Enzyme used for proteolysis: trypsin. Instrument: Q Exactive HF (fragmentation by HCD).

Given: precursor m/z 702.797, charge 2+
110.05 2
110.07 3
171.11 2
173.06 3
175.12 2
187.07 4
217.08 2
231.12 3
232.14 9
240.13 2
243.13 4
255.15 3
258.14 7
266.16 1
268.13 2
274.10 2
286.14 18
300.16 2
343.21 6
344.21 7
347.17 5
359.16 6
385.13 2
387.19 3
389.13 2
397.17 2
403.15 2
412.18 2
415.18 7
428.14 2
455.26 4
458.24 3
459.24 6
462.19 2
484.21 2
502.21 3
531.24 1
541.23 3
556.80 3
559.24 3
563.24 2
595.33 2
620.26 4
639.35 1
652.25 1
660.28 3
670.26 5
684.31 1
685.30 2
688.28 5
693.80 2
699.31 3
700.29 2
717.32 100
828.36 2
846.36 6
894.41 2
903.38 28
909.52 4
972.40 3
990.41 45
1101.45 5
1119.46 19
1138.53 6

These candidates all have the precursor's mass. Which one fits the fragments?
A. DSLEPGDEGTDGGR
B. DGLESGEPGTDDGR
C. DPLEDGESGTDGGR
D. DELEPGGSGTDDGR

Candidate B: DGLESGEPGTDDGR. b and y ions that find a matching peak: 2 for A, 18 for B, 2 for C and 6 for D.

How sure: almost certain, 99%
Assignments: [(717.32, "y7"), (990.41, "y10"), (903.38, "y9"), (1119.46, "y11"), (286.14, "b3"), (232.14, "y2"), (258.14, "a3"), (415.18, "b4"), (846.36, "y8"), (359.16, "y7++"), (1101.45, "y11-H2O"), (347.17, "y3"), (688.28, "b7"), (243.13, "internal LE"), (620.26, "y6"), (187.07, "internal GE"), (173.06, "b2"), (660.28, "a7"), (541.23, "b6-H2O"), (559.24, "b6"), (387.19, "a4"), (699.31, "y7-H2O"), (502.21, "b5"), (972.40, "y10-H2O"), (175.12, "y1"), (462.19, "y4"), (274.10, "internal ESG"), (700.29, "y7-NH3"), (171.11, "internal GL"), (397.17, "b4-H2O"), (403.15, "internal ESGE"), (484.21, "b5-H2O"), (300.16, "internal GLE"), (217.08, "internal ES"), (693.80, "precursor-H2O++"), (268.13, "b3-H2O"), (828.36, "y8-H2O"), (563.24, "y5"), (389.13, "internal GTDD"), (531.24, "a6")]